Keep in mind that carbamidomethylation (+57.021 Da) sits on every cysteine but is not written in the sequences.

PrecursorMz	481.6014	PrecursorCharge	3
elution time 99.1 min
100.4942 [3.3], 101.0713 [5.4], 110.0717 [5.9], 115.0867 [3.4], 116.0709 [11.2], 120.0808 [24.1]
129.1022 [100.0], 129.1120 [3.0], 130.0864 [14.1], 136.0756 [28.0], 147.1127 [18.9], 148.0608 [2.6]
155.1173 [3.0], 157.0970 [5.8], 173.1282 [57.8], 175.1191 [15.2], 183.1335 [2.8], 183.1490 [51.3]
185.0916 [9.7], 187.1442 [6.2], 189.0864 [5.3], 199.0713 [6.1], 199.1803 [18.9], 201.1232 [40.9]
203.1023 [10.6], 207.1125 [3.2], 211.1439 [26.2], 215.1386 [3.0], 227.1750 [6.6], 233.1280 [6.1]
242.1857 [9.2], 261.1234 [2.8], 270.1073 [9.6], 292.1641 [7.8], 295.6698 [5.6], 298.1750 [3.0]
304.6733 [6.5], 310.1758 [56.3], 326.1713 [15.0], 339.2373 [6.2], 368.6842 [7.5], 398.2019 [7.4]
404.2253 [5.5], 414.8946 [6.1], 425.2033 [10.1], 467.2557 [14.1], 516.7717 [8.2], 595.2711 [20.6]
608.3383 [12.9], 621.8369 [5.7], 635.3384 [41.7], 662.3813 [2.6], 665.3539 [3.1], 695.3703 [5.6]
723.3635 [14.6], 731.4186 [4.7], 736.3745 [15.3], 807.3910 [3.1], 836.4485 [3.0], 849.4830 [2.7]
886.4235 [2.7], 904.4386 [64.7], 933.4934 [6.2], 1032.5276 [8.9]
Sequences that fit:
* ISPIKPGDPIDYK [0.99]
Modified residues: none | Chemical formula: C67H107N15O20 | Cleavages seen: 10 of 12 | Measured neutral mass: 1441.782 Da | Order not shown by the fragments: G7-D8, P9-I10
Peak assignments:
y1-H2O+	129.1022
y1-NH3+	130.0864
imm Y	136.0756
y1+	147.1127
SP-CO internal	157.0970
a2+	173.1282
PI-CO internal	183.1490
SP internal	185.0916
b2+	201.1232
PI internal	211.1439
IK internal	242.1857
PGD internal	270.1073
y2-H2O+	292.1641
b3+	298.1750
y2+	310.1758
DPI internal	326.1713
PIK internal	339.2373
KPGD internal	398.2019
y11+++	414.8946
y3+	425.2033
y9++	516.7717
PGDPID internal	595.2711
PIKPGD internal	608.3383
y11++	621.8369
y5+	635.3384
y12++	665.3539
y7+	807.3910
y8-H2O+	886.4235
y8+	904.4386
y9+	1032.5276

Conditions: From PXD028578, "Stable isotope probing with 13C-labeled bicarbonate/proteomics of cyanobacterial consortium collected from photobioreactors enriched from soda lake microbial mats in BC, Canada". Taxonomy: Phormidium sp. OSCR. The proteins were cleaved with trypsin. Instrument and fragmentation method: Q Exactive, HCD.